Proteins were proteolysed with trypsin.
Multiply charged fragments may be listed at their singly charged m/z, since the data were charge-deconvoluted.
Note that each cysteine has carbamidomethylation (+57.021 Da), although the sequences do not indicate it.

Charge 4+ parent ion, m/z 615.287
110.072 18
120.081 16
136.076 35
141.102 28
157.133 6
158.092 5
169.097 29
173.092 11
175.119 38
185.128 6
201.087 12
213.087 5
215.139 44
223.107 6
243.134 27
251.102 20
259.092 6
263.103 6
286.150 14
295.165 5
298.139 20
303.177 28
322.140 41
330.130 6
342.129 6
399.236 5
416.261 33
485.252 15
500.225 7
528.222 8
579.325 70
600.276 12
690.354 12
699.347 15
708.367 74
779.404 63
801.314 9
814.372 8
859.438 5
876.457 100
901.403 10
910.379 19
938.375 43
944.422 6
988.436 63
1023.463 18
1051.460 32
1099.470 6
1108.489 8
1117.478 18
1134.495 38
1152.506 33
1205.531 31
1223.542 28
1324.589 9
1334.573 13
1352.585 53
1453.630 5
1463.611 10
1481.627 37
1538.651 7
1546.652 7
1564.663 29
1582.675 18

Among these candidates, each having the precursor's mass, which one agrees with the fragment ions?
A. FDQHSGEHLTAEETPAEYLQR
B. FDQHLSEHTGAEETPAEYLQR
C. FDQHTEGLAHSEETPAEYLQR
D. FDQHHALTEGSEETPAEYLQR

Option: A; peptide: FDQHSGEHLTAEETPAEYLQR.

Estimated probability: 0.99
Assignments:
| m/z | ion |
|---|---|
| 876.457 | y7 |
| 708.367 | y5 |
| 579.325 | y4 |
| 779.404 | y6 |
| 1352.585 | b12 |
| 215.139 | int(LT) |
| 938.375 | b8 |
| 1134.495 | b10-H2O |
| 175.119 | y1 |
| 1481.627 | b13 |
| 136.076 | immonium Y |
| 416.261 | y3 |
| 1152.506 | b10 |
| 1051.460 | b9 |
| 1205.531 | b11-H2O |
| 169.097 | int(PA) |
| 1564.663 | b14-H2O |
| 1223.542 | b11 |
| 303.177 | y2 |
| 141.102 | int(PA-CO) |
| 298.139 | int(PAE) |
| 910.379 | a8 |
| 110.072 | immonium H |
| 1582.675 | b14 |
| 1023.463 | a9 |
| 120.081 | immonium F |
| 286.150 | y2-NH3 |
| 1334.573 | b12-H2O |
| 201.087 | int(AE) |
| 690.354 | y5-H2O |
| 173.092 | int(TA) |
| 1463.611 | b13-H2O |
| 1324.589 | a12 |
| 801.314 | b7 |
| 528.222 | b4 |
| 500.225 | a4 |
| 263.103 | b2 |
| 259.092 | int(EE) |
| 330.130 | int(AEE) |
| 399.236 | y3-NH3 |
| 1453.630 | a13 |
| 859.438 | y7-NH3 |
| 158.092 | y1-NH3 |